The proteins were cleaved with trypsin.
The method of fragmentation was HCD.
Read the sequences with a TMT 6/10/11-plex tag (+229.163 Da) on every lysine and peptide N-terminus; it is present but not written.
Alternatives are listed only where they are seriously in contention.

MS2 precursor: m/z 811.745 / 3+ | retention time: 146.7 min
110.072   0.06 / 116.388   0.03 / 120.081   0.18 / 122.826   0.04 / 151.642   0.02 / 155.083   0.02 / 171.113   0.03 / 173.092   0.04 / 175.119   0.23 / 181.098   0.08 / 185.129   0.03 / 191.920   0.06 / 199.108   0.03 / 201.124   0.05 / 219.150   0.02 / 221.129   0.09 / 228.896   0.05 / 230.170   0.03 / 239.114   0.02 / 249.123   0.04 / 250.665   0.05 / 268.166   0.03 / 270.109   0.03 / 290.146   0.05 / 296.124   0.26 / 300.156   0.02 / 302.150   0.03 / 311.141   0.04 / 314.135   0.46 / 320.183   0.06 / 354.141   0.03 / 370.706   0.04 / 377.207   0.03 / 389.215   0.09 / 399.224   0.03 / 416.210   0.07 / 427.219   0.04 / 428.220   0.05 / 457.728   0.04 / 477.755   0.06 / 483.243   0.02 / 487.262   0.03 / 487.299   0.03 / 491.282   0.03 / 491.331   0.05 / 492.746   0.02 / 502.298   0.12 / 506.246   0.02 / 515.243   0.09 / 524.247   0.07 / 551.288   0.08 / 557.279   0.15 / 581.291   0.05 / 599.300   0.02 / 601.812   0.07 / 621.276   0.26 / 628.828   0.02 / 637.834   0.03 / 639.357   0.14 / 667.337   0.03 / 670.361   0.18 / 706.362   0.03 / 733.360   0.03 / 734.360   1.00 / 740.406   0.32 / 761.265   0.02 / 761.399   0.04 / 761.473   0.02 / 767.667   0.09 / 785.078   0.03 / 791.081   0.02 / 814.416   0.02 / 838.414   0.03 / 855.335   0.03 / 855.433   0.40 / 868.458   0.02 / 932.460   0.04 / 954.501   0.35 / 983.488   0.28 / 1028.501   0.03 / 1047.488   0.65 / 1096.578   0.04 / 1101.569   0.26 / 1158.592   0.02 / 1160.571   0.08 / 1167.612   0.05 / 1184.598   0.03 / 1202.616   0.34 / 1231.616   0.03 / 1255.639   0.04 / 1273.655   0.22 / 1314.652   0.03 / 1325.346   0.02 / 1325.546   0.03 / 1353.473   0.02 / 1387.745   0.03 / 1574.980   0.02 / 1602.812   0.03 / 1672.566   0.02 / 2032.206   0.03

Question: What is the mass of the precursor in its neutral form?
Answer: The neutral mass is 2432.213 Da, from (m/z − 1.00728) × 3.

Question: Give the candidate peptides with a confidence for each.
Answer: M[+15.9949]EDLPTDIATFVDTHLVDR (very high)

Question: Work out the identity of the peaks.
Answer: 175.119 = y(1), 290.146 = y(2), 389.215 = y(3), 502.298 = y(4), 639.357 = y(5), 320.183 = y(5)²⁺, 740.406 = y(6), 370.706 = y(6)²⁺, 855.433 = y(7), 428.220 = y(7)²⁺, 954.501 = y(8), 477.755 = y(8)²⁺, 1101.569 = y(9), 551.288 = y(9)²⁺, 1202.616 = y(10), 601.812 = y(10)²⁺, 1273.655 = y(11), 1602.812 = y(14), 377.207 = b(1), 506.246 = b(2), 621.276 = b(3), 734.360 = b(4), 932.460 = b(6), 1047.488 = b(7), 1160.571 = b(8), 1231.616 = b(9), 838.414 = y(7)-NH3, 1184.598 = y(10)-H2O, 1255.639 = y(11)-H2O, 557.279 = b(3)-CH4SO, 670.361 = b(4)-CH4SO, 868.458 = b(6)-CH4SO, 983.488 = b(7)-CH4SO, 1096.578 = b(8)-CH4SO, 1167.612 = b(9)-CH4SO, 1314.652 = b(10)-H2O, 706.362 = a(4), 155.083 = internal AT-H2O, 171.113 = internal PT-CO, 173.092 = internal AT, 181.098 = internal PT-H2O, 185.129 = internal IA, 199.108 = internal PT, 221.129 = internal TF-CO, 239.114 = internal TH, 249.123 = internal TF, 296.124 = internal PTD-H2O, 300.156 = internal DIA, 314.135 = internal PTD, 354.141 = internal DTH, 427.219 = internal DLPT, 599.300 = internal PTDIAT, 110.072 = Imm-H, 120.081 = Imm-F, 230.170 = tag ion

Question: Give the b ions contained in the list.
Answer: b1, b2, b3, b4, b6, b7, b8 and b9.

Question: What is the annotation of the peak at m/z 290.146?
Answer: m/z 290.146 is y(2): the last 2 residues (DR), charge 1+.

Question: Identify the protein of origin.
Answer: cysteine-S-conjugate beta-lyase (H0N82_12210, A0A853J6Z2), residues 1 to 19 (other genes whose proteins hold it: 4).